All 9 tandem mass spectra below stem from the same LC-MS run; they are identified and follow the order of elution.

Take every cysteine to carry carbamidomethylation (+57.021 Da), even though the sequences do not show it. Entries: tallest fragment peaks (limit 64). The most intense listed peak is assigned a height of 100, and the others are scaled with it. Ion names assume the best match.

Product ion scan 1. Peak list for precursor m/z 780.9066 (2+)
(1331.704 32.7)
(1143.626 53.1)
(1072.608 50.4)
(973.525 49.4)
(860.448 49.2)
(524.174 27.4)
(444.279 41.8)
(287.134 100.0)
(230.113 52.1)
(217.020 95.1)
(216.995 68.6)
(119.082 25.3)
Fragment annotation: 444.279 = y4 | 860.448 = y8 | 973.525 = y9 | 1072.608 = y10 | 1143.626 = y11 | 1331.704 = y13 | 230.113 = b2 | 287.134 = b3
Best match: TQGMAVITSNNPSLK
Certainty: 99%
Mods: none
Precursor mass error: +0.6 ppm
Bonds covered: 7 of 14
From protein: Glucosyltransferase-S (gtfD, P49331)
Position in protein: 735-749

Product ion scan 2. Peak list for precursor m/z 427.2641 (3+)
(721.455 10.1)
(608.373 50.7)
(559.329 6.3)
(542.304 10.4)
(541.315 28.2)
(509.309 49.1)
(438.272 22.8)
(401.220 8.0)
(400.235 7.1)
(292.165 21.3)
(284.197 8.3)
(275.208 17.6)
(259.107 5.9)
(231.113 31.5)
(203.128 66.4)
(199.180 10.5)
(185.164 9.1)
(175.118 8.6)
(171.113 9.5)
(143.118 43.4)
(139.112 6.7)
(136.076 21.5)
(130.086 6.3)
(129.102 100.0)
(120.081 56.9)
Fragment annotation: 275.208 = y2 | 438.272 = y3 | 509.309 = y4 | 608.373 = y5 | 721.455 = y6 | 559.329 = b5 | 129.102 = y1-H2O | 130.086 = y1-NH3 | 259.107 = b2-NH3 | 541.315 = b5-H2O | 542.304 = b5-NH3 | 143.118 = internal GL-CO | 171.113 = internal GL | 284.197 = internal GLL | 292.165 = internal YK | 120.081 = F immonium | 136.076 = Y immonium
Best match: QFGLLIVAYKK
Certainty: 99%
Mods: none
Precursor mass error: +0.4 ppm
Bonds covered: 5 of 10
From protein: Arginine--tRNA ligase (argS, A0AAX1K168)
Position in protein: 165-175

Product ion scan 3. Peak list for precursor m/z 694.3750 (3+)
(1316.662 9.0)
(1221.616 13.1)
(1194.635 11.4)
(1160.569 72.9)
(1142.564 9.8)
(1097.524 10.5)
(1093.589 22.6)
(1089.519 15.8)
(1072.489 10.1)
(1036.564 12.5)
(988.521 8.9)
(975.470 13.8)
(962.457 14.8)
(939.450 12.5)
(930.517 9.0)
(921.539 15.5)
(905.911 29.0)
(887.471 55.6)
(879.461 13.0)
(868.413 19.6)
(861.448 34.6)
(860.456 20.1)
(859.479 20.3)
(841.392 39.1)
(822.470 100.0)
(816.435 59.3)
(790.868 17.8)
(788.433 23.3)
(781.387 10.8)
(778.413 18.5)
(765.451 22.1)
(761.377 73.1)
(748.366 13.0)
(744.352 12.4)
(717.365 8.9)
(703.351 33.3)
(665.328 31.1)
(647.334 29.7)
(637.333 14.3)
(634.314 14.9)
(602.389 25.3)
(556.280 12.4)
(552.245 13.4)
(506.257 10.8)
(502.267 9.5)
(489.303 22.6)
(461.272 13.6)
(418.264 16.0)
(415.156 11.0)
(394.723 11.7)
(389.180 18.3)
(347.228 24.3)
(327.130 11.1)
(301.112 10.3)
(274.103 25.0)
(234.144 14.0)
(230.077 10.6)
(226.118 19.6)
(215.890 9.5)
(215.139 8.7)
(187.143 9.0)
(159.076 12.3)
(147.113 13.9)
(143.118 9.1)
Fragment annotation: 147.113 = y1 | 347.228 = y3 | 418.264 = y4 | 489.303 = y5 | 602.389 = y6 | 765.451 = y7 | 822.470 = y8 | 921.539 = y9 | 461.272 = y9^2+ | 1036.564 = y10 | 1093.589 = y11 | 1194.635 = y12 | 556.280 = b5 | 703.351 = b6 | 816.435 = b7 | 887.471 = b8 | 988.521 = b9 | 1160.569 = b11 | 1316.662 = b13 | 1142.564 = b11-H2O | 143.118 = a2 | 859.479 = a8 | 159.076 = internal TG | 274.103 = internal TGD
Best match: AVNRDFLATGDVGYLAASIK
Certainty: 99%
Mods: none
Precursor mass error: +3.8 ppm
Bonds covered: 14 of 19
From protein: Elongation factor 4 (lepA, Q8DTF3)
Position in protein: 253-272
Apparently also in the isolation window: LPQYYLTLNDVNGENISK/3 at m/z 694.36, with 234.144 = y2 | 502.267 = b4 | 647.334 = y6 | 665.328 = b5 | 761.377 = y7 | 778.413 = b6 | 879.461 = b7 | 975.470 = y9 | 1089.519 = y10 | 1221.616 = b10

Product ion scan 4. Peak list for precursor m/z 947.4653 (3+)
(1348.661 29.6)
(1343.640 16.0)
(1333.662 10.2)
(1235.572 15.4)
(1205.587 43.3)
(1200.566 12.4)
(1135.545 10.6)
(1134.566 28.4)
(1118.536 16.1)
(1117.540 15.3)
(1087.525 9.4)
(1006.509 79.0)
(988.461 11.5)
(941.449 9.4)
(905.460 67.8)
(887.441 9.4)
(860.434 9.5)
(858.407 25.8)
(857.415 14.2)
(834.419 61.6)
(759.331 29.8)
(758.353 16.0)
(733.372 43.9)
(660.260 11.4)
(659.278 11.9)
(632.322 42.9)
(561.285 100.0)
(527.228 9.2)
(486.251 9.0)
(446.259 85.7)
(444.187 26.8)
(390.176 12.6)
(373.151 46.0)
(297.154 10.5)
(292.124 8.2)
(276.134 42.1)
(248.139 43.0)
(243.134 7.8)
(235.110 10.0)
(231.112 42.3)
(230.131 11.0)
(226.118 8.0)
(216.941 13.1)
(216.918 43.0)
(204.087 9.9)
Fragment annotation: 446.259 = y4 | 561.285 = y5 | 632.322 = y6 | 733.372 = y7 | 834.419 = y8 | 905.460 = y9 | 1006.509 = y10 | 1134.566 = y11 | 1205.587 = y12 | 1333.662 = y13 | 276.134 = b2 | 390.176 = b3 | 887.441 = y9-H2O | 1117.540 = y11-NH3 | 373.151 = b3-NH3 | 444.187 = b4-NH3 | 659.278 = b6-H2O | 660.260 = b6-NH3 | 758.353 = b7-H2O | 759.331 = b7-NH3 | 857.415 = b8-H2O | 858.407 = b8-NH3 | 1343.640 = b12-NH3 | 248.139 = a2 | 941.449 = p-H2O^3+ | 243.134 = internal LE | 486.251 = internal KLED | 1118.536 = y11-NH3 isotope
Best match: QFNATDVVKLEDFQAQTATTADGIEK
Certainty: 90%
Mods: none
Precursor mass error: -4.8 ppm
Bonds covered: 12 of 25
From protein: Phosphoglucomutase (IGS65_002860, A0AAX1K4R5)
Position in protein: 486-511

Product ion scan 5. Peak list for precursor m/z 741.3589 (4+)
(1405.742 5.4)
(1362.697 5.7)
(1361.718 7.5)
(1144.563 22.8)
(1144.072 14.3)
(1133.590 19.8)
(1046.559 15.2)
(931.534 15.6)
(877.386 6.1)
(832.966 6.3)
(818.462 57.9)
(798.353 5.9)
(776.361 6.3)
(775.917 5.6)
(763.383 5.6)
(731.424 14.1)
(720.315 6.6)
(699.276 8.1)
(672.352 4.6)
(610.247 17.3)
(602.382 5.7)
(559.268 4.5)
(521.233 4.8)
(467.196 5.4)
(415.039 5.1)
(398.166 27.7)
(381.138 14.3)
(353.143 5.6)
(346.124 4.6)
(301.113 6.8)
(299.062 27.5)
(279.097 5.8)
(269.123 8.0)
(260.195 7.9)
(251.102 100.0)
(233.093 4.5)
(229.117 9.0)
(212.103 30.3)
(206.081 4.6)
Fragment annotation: 260.195 = y2 | 602.382 = y5 | 731.424 = y6 | 818.462 = y7 | 931.534 = y8 | 1046.559 = y9 | 1133.590 = y10 | 1361.718 = y12 | 1144.072 = y19^2+ | 279.097 = b2 | 672.352 = y12-H2O^2+ | 251.102 = a2 | 212.103 = internal PN | 229.117 = internal DL | 269.123 = internal PNG | 301.113 = internal NGE | 398.166 = internal PNGE | 610.247 = internal PNGEPD | 798.353 = internal PDWHYV | 1144.563 = y19^2+ isotope
Best match: DYPNGEPDWHYVKDLSDISEQTLLK
Certainty: 90%
Mods: none
Precursor mass error: +1.1 ppm
Bonds covered: 10 of 24
From protein: Aminoacyltransferase FemA (IGS65_004445, A0AAX1K4X7)
Position in protein: 143-167

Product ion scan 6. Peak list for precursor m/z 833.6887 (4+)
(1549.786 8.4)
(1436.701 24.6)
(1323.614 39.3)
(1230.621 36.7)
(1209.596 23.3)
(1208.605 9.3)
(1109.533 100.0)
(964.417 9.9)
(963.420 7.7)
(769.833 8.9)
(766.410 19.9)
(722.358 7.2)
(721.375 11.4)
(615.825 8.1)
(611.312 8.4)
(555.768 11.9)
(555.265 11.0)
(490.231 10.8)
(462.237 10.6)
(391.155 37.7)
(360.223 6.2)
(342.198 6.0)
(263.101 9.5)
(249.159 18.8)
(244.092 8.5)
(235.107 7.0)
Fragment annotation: 360.223 = y3 | 766.410 = y6 | 1109.533 = y9 | 555.265 = y9^2+ | 1208.605 = y10 | 1323.614 = y11 | 1436.701 = y12 | 1549.786 = y13 | 263.101 = b2 | 391.155 = b3 | 490.231 = b4 | 235.107 = a2 | 244.092 = internal DQ | 342.198 = internal LID | 555.768 = y9^2+ isotope
Best match: FDQVLQTALKEAANGPVLIDVPMDYKDNVK
Certainty: 90%
Mods: none
Precursor mass error: +2.6 ppm
Bonds covered: 10 of 29
From protein: Acetolactate synthase AlsS (alsS, A0AAX1K318)
Position in protein: 519-548

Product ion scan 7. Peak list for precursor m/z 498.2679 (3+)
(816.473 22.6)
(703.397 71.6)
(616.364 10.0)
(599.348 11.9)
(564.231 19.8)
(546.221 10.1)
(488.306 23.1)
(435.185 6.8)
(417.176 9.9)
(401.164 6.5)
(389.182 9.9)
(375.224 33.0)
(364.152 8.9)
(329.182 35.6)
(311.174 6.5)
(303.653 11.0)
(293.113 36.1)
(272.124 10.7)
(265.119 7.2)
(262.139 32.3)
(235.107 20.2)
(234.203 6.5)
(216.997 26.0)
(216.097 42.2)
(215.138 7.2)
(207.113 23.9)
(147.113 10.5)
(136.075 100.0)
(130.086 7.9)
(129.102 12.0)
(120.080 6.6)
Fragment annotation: 147.113 = y1 | 262.139 = y2 | 375.224 = y3 | 488.306 = y4 | 616.364 = y5 | 703.397 = y6 | 816.473 = y7 | 272.124 = b3 | 435.185 = b4 | 564.231 = b5 | 129.102 = y1-H2O | 130.086 = y1-NH3 | 599.348 = y5-NH3 | 417.176 = b4-H2O | 546.221 = b5-H2O | 207.113 = internal AY-CO | 216.097 = internal SQ | 235.107 = internal AY | 265.119 = internal YE-CO | 293.113 = internal YE | 329.182 = internal LSQ | 364.152 = internal AYE | 136.075 = Y immonium
Best match: EAAYEILSQLLDK
Certainty: 99%
Mods: none
Precursor mass error: -0.1 ppm
Bonds covered: 10 of 12
From protein: DUF1700 domain-containing protein (IGS65_000255, A0AAX1K2G3)
Position in protein: 53-65

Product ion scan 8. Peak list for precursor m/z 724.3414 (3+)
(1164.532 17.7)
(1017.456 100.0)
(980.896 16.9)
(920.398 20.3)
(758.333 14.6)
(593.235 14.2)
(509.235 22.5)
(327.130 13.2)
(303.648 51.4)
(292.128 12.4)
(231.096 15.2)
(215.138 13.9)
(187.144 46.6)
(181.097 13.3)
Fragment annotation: 920.398 = y7 | 1017.456 = y8 | 509.235 = y8^2+ | 1164.532 = y9 | 292.128 = b2 | 593.235 = b4 | 187.144 = internal LT-CO | 215.138 = internal LT | 327.130 = internal PND
Best match: YQWDLTSIFPNDQTWEK
Certainty: 90%
Mods: none
Precursor mass error: +0.8 ppm
Bonds covered: 5 of 16
From protein: Oligoendopeptidase F (pepF, A0AAX1K545)
Position in protein: 12-28

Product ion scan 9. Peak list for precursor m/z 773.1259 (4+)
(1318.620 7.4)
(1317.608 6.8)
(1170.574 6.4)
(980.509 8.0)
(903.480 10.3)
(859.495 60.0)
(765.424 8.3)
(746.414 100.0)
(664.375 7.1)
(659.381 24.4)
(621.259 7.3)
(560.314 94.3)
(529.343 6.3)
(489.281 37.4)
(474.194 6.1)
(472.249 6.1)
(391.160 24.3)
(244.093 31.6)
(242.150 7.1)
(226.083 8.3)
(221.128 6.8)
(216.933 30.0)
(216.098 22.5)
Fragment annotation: 489.281 = y4 | 560.314 = y5 | 659.381 = y6 | 746.414 = y7 | 859.495 = y8 | 244.093 = b2 | 391.160 = b3 | 472.249 = y4-NH3 | 226.083 = b2-H2O | 474.194 = b4-H2O | 621.259 = b5-H2O | 216.098 = a2
Best match: NEFTFYDEDGKPINFDNALLSVASLNR
Certainty: 90%
Mods: none
Precursor mass error: -1.1 ppm
Bonds covered: 7 of 26
From protein: Cell surface antigen I/II (spaP, P23504)
Position in protein: 674-700

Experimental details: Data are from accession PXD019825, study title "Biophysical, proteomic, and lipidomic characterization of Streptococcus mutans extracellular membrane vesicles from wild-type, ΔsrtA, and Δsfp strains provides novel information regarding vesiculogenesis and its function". The analysed material came from Streptococcus mutans serotype C. Sample conditions: material: cytoplasmic membrane; medium: Terleckyj defined medium; genotype: srtA deletion. Digestion of the proteins employed trypsin. Spectrometer: Q Exactive HF.